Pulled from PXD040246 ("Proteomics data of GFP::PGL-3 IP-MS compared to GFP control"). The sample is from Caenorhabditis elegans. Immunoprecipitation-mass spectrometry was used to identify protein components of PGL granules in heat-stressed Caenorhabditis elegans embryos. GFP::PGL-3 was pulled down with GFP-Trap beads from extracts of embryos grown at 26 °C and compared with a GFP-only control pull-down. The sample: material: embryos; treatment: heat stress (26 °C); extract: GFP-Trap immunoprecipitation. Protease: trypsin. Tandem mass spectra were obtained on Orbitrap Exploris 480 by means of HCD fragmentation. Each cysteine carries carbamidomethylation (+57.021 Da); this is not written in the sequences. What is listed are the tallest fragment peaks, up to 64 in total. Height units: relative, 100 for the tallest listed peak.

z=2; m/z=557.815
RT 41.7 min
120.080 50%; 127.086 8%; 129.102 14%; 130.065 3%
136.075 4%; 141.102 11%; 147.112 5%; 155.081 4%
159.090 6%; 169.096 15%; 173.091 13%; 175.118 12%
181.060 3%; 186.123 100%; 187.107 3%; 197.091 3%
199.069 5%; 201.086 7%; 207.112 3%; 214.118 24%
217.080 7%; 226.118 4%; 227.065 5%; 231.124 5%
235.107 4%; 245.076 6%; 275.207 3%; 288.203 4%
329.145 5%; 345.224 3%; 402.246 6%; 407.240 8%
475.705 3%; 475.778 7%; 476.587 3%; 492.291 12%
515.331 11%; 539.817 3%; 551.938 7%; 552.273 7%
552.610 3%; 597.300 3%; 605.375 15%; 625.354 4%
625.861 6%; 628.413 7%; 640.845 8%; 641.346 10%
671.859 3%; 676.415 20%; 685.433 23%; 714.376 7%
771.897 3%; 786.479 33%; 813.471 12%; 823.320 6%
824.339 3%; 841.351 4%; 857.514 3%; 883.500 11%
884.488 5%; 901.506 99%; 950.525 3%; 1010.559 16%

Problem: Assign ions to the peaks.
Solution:
| m/z | ion |
|---|---|
| 175.118 | y1 |
| 288.203 | y2 |
| 402.246 | y3 |
| 515.331 | y4 |
| 628.413 | y5 |
| 685.433 | y6 |
| 786.479 | y7 |
| 901.506 | y8 |
| 214.118 | b2 |
| 329.145 | b3 |
| 883.500 | y8-H2O |
| 884.488 | y8-NH3 |
| 197.091 | b2-NH3 |
| 186.123 | a2 |
| 199.069 | internal DT-H2O |
| 217.080 | internal DT |

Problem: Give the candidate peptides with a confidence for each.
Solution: NVDTGLLNLR, 99%

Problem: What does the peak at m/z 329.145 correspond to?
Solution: m/z 329.145 corresponds to b3, i.e. the first 3 residues (NVD), charge 1+.

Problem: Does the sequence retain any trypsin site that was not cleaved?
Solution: The peptide contains none.

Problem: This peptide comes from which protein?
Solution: Mitochondrial import inner membrane translocase subunit Tim21 (CELE_F32A11.1, O62198), residues 114 to 123; it is shared, with other genes numbering 1.